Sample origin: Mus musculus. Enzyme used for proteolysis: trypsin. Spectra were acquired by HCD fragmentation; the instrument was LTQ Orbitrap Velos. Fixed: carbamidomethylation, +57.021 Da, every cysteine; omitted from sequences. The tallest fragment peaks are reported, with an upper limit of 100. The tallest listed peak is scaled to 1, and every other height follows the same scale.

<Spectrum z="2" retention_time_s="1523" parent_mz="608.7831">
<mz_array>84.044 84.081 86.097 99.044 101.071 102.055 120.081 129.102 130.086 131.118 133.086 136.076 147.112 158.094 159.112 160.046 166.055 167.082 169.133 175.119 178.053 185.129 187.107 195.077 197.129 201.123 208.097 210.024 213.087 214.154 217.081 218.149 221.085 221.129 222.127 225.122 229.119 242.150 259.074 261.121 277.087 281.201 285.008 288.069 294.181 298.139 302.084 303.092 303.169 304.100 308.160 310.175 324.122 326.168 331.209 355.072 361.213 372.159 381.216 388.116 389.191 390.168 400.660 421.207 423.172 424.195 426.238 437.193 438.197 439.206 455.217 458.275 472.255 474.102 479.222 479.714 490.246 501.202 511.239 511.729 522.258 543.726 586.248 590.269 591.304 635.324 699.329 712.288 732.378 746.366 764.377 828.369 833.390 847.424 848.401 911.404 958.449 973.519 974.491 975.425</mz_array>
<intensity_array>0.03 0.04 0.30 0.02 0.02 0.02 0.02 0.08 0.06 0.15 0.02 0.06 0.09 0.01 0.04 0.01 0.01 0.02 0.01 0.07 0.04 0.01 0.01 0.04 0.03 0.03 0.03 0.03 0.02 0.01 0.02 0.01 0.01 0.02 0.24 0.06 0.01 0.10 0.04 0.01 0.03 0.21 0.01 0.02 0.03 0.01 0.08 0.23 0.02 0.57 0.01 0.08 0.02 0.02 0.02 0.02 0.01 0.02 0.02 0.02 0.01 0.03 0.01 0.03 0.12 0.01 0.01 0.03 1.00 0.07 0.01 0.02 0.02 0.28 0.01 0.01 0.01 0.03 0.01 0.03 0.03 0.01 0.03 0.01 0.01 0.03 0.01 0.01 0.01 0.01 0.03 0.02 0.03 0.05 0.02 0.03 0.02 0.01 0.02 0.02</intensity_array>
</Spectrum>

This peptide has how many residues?
Peptide length = 9 residues.

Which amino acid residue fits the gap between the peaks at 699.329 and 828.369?
The gap amounts to 129.040; the matching residue is glutamate (E) at residue mass 129.043.

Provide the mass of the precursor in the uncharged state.
That works out to 1215.552 Da: (m/z − 1.00728) × 2.

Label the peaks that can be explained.
84.044 E-H2O immonium | 84.081 K-NH3 immonium | 86.097 L/I immonium | 101.071 Q immonium | 102.055 E immonium | 129.102 y1-H2O | 130.086 y1-NH3 | 136.076 Y immonium | 147.112 y1 | 214.154 a2 | 225.122 b2-NH3 | 242.150 b2 | 310.175 y2 | 372.159 b3-NH3 | 389.191 b3 | 421.207 y3-H2O | 501.202 b4-NH3 | 522.258 y4-CH4SO | 543.726 y8-NH3 2+ | 586.248 y4 | 699.329 y5 | 764.377 y6-CH4SO | 828.369 y6 | 975.425 y7

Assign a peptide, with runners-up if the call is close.
LQM(+15.99)ELM(+15.99)EYK (confidence 0.99)

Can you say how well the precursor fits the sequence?
Theory gives m/z 608.7831; the error is then +0.1 ppm.

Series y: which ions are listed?
y1, y2, y4, y5, y6 and y7.